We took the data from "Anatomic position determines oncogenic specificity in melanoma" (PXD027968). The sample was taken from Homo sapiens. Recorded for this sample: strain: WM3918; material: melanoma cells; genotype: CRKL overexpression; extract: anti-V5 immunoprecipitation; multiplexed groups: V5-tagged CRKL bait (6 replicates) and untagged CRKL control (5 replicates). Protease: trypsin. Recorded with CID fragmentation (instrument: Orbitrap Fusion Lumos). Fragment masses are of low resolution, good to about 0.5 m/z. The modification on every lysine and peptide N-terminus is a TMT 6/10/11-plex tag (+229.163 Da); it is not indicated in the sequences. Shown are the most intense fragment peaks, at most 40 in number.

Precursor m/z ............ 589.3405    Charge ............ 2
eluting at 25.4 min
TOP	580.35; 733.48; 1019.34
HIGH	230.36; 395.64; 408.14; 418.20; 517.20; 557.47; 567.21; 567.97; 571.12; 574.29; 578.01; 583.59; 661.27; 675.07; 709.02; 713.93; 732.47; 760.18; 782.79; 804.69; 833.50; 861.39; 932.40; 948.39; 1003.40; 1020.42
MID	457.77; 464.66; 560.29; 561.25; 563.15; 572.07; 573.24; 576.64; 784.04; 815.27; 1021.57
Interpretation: STVASGTVAR 0.99
Mods: only the fixed ones; Elemental formula: C46[13C]4H89N14[15N]O17; Monoisotopic mass: 1176.6665 Da; Source protein: Nucleolar GTP-binding protein 2 (GNL2, Q13823); Residues: 64-73; Measured neutral mass: 1176.666 Da; Stretches of unproven order: A4-G6
Ions assigned: b2 418.20 | b3 517.20 | a4 560.29 | parent-H2O^2 580.35 | y7 661.27 | b6 732.47 | y8 760.18 | b7-H2O 815.27 | b7 833.50 | y9 861.39 | b8 932.40 | b9 1003.40